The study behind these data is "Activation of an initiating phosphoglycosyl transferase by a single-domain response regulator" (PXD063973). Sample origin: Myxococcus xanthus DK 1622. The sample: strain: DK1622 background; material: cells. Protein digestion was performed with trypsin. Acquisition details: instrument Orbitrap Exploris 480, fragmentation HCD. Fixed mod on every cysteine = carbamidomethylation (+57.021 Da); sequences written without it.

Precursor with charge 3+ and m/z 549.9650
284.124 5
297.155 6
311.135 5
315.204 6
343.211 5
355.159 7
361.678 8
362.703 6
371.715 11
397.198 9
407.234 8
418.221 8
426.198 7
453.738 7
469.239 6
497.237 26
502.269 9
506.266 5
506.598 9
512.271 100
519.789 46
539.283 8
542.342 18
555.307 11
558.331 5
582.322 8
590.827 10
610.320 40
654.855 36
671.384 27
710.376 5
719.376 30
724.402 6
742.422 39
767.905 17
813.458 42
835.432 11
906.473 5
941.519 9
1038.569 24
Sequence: LPEGAAAPQAAEARPAK - secure
Chemical formula: C71H118N22O23 | Calculated monoisotopic mass: 1646.8740 Da | Share of listed intensity explained: 86% | Bonds covered: 12 of 16 | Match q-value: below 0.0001 | Protein's organism: Myxococcus xanthus | Precursor neutral mass: 1646.873 Da | Order not fixed by the main ion series: G4-A5, A13-R14, P15-K17
Fragment annotation: 284.12 (PEG internal), 297.16 (APQ internal), 315.20 (y3), 355.16 (PEGA internal), 371.72 (y7^2), 407.23 (y8^2), 426.20 (PEGAA internal), 497.24 (PQAAE internal), 512.27 (y16^3), 519.79 (y10^2), 539.28 (b6), 542.34 (y5), 555.31 (y11^2), 582.32 (a7), 590.83 (y12^2), 610.32 (b7), 654.86 (y14^2), 671.38 (y6), 710.38 (y15-H2O^2), 719.38 (y15^2), 742.42 (y7), 767.91 (y16^2), 813.46 (y8), 835.43 (b9), 906.47 (b10), 941.52 (y9), 1038.57 (y10)